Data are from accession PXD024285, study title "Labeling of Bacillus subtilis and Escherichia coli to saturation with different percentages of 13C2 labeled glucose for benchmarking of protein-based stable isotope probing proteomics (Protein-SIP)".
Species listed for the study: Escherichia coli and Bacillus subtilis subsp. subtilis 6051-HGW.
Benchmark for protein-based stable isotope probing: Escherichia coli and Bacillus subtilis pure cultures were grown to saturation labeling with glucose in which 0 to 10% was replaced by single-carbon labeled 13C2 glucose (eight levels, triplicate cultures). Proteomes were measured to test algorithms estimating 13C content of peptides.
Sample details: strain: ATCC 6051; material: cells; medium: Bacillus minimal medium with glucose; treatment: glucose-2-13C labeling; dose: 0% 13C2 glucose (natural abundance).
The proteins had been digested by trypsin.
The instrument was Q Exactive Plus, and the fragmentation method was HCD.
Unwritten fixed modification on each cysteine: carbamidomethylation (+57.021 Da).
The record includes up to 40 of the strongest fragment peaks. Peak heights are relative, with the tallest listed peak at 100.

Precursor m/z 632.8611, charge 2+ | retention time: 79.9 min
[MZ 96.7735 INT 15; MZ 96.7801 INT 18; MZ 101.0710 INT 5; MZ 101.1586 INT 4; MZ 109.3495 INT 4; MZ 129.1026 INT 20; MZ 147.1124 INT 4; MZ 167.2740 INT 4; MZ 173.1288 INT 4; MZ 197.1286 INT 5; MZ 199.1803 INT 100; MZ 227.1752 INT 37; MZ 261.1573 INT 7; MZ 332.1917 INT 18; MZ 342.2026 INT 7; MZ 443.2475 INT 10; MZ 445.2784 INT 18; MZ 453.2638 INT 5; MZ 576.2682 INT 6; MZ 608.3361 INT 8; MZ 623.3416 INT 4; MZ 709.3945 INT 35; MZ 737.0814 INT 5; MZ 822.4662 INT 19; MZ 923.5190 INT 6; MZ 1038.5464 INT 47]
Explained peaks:
147.1124 y1
261.1573 y2
332.1917 y3
445.2784 y4
608.3361 y5
709.3945 y6
822.4662 y7
923.5190 y8
1038.5464 y9
227.1752 b2
342.2026 b3
443.2475 b4
129.1026 y1-H2O
453.2638 y8-H2O^2+
199.1803 a2
What it could be:
- LLDTITYIANK 0.99
Modified residues: none
Intensity explained: 82%
Backbone bonds with an ion: 9 of 10
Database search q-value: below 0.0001
Measured neutral mass: 1263.708 Da
Order not fixed by the main ion series: none